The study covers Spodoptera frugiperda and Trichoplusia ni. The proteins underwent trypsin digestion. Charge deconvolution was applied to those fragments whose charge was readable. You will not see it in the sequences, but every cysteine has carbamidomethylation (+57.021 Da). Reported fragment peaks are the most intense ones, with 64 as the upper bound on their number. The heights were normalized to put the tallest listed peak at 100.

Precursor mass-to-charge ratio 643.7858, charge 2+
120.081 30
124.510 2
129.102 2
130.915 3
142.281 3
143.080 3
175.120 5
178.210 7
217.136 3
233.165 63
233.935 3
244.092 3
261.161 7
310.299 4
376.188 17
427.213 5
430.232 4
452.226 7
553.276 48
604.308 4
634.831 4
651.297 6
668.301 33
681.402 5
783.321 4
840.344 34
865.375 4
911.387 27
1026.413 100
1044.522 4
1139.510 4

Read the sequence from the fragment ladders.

Precursor m/z 643.7858 at 2+ works out to 1285.557 Da neutral mass.

The y-ion series, read from the C-terminus, with a start of 19.018 (water plus a proton):
y1 175.120: +156.102 = R
y ion 452.226: +277.106 = tentatively N + Y, order unknown
y ion 553.276: +101.050 = T
y ion 668.301: +115.025 = perhaps D
y ion 783.321: +115.020 = D
y ion 840.344: +57.023 = G
y ion 911.387: +71.043 = A
y ion 1026.413: +115.026 = D
y ion 1139.510: +113.097 = L/I
Last y ion to MH+: 147.05 = F

b ladder, starting at 1.007 for a proton, read from the N-terminus:
b2 261.161: +260.154 = tentatively F + L/I, order unknown
b3 376.188: +115.027 = D

What the steps support is FLDAGD<gap 115.025>T<gap 277.106>R; they leave the rest open. L = Leu or Ile.

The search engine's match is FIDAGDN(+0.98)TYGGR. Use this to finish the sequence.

115.025: N(+0.98), 115.027 by calculation
277.106: YGG, 277.106 by calculation
Whole peptide: calculated 1285.557 Da, measured 1285.557.

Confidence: 0.99
Peak assignments:
| m/z | ion |
|---|---|
| 120.08 | immonium F |
| 175.12 | y1 |
| 233.17 | a2 |
| 244.09 | int. DAG |
| 261.16 | b2 |
| 376.19 | b3 |
| 452.23 | y4 |
| 553.28 | y5 |
| 668.30 | y6 |
| 783.32 | y7 |
| 840.34 | y8 |
| 911.39 | y9 |
| 1026.41 | y10 |
| 1139.51 | y11 |